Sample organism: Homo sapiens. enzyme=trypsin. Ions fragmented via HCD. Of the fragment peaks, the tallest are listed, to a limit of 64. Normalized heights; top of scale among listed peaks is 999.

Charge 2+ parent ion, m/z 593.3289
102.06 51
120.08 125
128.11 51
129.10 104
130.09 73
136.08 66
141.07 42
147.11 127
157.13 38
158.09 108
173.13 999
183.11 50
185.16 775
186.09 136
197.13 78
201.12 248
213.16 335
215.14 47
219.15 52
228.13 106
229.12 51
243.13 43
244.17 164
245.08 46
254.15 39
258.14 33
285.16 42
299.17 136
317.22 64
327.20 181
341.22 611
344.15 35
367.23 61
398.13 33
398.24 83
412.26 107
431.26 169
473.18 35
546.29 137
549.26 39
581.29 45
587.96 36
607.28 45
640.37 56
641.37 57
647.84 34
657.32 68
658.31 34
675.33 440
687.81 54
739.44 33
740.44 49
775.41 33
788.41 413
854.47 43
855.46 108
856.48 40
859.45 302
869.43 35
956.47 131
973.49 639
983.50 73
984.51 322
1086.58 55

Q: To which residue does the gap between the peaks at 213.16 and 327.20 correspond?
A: Gap 114.04: asparagine (N), residue mass 114.04.

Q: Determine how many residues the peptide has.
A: Length: 11 residues.

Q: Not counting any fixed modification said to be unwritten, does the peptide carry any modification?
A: No, there is none to report.

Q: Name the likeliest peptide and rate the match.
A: VLNAIEDNGLK [0.99]

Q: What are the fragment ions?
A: 102.06 = imm(E) | 129.10 = y(1)-H2O | 130.09 = y(1)-NH3 | 147.11 = y(1) | 158.09 = internal-NA-CO | 185.16 = a(2) | 186.09 = internal-NA | 213.16 = b(2) | 215.14 = internal-IE-CO | 228.13 = internal-LN | 243.13 = internal-IE | 245.08 = internal-ED | 285.16 = internal-NGL | 299.17 = internal-LNA | 317.22 = y(3) | 327.20 = b(3) | 398.24 = b(4) | 412.26 = internal-LNAI | 431.26 = y(4) | 546.29 = y(5) | 640.37 = b(6) | 657.32 = y(6)-H2O | 675.33 = y(6) | 788.41 = y(7) | 859.45 = y(8) | 869.43 = b(8) | 956.47 = y(9)-NH3 | 973.49 = y(9) | 1086.58 = y(10)

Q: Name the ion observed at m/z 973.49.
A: The identity of the m/z 973.49 peak is y(9): the last 9 residues (NAIEDNGLK), charge 1+.

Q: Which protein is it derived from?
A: Arylsulfatase D (ARSD, P51689), residues 336 to 346.

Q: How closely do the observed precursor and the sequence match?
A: The calculated value is m/z 593.3273, and the resulting error is +2.7 ppm.

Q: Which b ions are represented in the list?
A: b2, b3, b4, b6 and b8.